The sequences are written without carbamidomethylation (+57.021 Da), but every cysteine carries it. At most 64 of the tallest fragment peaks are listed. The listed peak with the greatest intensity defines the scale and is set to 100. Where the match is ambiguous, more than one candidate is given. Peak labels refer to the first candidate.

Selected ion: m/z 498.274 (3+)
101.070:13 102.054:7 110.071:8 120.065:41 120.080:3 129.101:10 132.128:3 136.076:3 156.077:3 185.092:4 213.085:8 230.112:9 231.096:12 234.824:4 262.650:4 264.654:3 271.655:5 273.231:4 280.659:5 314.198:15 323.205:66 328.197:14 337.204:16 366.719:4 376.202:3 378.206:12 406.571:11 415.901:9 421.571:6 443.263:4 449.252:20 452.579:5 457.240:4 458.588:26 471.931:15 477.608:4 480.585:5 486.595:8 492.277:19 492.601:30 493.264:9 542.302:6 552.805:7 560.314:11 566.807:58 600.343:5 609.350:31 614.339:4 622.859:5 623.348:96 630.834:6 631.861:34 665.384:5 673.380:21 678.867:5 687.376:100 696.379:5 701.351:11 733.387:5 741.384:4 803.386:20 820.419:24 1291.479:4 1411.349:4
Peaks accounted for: 101.070 [imm(Q)], 102.054 [y(1)-H2O], 120.065 [y(1)], 230.112 [y(2)-H2O], 231.096 [y(2)-NH3], 271.655 [b(5)-H2O^2], 280.659 [b(5)^2], 328.197 [b(6)-H2O^2], 337.204 [b(6)^2], 492.277 [p-H2O^3], 492.601 [p-NH3^3], 542.302 [b(5)-H2O], 560.314 [b(5)], 566.807 [b(10)^2], 614.339 [b(11)-H2O^2], 623.348 [b(11)^2], 630.834 [y(11)-NH3^2], 678.867 [b(12)-NH3^2], 687.376 [b(12)^2], 733.387 [y(6)], 803.386 [y(7)-NH3], 820.419 [y(7)]
Match: SKRSTISSREIQT
Estimated confidence: almost certain, 99%
Theoretical neutral mass: 1491.8005 Da
Cleavages seen: 6 of 12
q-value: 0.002
Species: Homo sapiens
Cleavage: one end was not made by the enzyme
Residues whose order the peaks leave open: S1-T5, S8-E10

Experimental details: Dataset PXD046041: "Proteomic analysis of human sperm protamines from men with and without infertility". Origin (species): Homo sapiens. Sample details: material: sperm; extract: acid-extracted protamines, gel bands of protamine 1 and 2. Enzymatic digestion was performed using chymotrypsin. Tandem mass spectra were obtained on Orbitrap Fusion Lumos.